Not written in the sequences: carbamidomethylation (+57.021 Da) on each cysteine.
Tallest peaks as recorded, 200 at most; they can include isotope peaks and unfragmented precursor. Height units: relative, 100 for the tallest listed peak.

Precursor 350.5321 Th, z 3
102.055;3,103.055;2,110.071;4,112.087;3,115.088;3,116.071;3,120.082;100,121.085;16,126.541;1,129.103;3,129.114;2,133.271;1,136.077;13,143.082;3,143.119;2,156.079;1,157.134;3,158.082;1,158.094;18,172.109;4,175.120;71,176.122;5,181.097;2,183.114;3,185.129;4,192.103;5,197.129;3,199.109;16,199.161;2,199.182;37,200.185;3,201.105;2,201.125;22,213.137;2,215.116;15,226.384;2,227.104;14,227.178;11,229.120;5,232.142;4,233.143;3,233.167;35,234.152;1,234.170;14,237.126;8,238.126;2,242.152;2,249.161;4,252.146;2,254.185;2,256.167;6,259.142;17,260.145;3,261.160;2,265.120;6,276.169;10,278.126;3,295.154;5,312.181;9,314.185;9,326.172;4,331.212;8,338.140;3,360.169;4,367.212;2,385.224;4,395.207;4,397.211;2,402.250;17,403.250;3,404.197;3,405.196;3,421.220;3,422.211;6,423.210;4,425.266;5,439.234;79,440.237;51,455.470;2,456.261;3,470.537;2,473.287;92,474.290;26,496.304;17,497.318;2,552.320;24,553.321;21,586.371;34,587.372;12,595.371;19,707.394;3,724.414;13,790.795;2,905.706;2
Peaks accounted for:
175.120  y1 +R
312.181  y2 +H
425.266  y3 +I
213.137  y3^2
496.304  y4 +A
595.371  y5 +V
724.414  y6 +E
229.120  b2 +VE
326.172  b3 +P
158.094  y1-NH3
295.154  y2-NH3
707.394  y6-NH3
201.125  a2
397.211  int PEVA
102.055  E immonium
110.071  H immonium
112.087  R-NH3 immonium
129.114  R immonium
176.122  y1 iso1
Ranked matches:
1. VEPEVAIHR	almost certain, 99%
Mods: none
Chemical formula: C46H76N14O14
Theoretical neutral mass: 1048.5665 Da
Precursor error: +7.5 ppm
Matched intensity: 20%
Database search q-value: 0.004
Protein match: Small ribosomal subunit protein uS10 (RPS20, P60866)
Residues: 11-19
Neutral mass: 1048.574 Da
Cleavage: one end was not made by the enzyme

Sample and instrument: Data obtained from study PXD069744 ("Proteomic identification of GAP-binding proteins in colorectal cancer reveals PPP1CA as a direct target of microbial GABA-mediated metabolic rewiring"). The material is from Homo sapiens. Conditions of this sample: strain: RKO; material: cell lysate; health: colorectal cancer; treatment: glyceraldehyde 3-phosphate. The enzyme used for digestion was trypsin. Note that the data were acquired on Orbitrap Fusion Lumos with HCD fragmentation.